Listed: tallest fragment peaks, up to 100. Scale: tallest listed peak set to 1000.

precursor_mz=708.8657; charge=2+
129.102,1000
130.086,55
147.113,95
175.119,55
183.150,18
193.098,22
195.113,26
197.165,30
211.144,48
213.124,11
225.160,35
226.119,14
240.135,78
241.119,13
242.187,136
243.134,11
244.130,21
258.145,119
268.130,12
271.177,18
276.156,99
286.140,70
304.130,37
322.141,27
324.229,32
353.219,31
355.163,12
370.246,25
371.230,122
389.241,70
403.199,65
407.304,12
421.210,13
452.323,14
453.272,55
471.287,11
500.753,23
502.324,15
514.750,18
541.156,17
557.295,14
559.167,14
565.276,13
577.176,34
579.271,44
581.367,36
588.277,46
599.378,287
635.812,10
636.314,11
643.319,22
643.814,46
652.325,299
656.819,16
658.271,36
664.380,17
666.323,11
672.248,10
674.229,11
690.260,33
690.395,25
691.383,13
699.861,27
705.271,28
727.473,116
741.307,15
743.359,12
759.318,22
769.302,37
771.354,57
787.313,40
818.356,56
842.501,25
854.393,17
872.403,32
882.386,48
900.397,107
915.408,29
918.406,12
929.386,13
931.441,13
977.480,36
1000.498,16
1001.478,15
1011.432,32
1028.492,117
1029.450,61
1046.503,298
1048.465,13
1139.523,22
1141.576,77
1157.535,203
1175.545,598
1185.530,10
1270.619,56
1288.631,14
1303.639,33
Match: no reliable match
Precursor neutral mass: 1415.717 Da

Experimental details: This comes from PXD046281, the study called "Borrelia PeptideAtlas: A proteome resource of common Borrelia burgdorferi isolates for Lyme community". The material is from Borreliella burgdorferi.